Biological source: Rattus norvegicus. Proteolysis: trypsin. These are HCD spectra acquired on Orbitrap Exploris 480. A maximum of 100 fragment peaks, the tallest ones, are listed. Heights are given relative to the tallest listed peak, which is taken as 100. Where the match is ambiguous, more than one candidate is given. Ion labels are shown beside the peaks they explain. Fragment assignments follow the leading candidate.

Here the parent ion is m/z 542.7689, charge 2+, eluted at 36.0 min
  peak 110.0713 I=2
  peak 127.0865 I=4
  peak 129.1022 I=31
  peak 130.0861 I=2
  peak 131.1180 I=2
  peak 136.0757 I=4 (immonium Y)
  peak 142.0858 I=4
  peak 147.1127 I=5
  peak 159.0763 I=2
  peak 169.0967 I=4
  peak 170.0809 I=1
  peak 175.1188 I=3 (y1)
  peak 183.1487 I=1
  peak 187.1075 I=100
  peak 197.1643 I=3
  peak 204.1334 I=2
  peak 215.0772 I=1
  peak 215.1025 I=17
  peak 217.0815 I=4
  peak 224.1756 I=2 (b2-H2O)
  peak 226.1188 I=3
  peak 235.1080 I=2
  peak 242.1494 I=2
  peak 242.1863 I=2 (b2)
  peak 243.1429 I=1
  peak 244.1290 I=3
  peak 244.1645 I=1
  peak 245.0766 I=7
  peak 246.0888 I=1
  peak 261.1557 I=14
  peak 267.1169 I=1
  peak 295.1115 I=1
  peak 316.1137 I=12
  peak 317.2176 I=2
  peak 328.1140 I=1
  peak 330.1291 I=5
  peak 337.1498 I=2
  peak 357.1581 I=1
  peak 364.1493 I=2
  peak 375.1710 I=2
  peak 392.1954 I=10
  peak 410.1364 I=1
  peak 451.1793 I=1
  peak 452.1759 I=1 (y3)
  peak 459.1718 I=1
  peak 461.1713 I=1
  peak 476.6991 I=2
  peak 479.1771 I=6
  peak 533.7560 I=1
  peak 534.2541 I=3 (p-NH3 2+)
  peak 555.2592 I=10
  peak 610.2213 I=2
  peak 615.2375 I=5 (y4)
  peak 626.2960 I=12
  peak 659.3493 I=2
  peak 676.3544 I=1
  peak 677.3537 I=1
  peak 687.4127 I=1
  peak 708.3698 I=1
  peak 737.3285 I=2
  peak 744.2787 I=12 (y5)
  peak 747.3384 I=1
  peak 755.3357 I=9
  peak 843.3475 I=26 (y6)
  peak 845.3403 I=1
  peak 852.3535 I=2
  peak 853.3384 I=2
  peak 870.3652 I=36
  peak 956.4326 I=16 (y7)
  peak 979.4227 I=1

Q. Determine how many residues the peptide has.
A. Length: 8 residues.

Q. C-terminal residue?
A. Arginine, R.

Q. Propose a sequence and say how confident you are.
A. KLVEYC(+45.99)QR
Assignment confidence: very strong
Probable second peptide in the scan: DVDEAYMNK (2+), giving y1 147.11, b2 215.10, y2 261.16, b3 330.13, y3 392.20, b4 459.17, y4 555.26, y5 626.30, y6 755.34, y7 870.37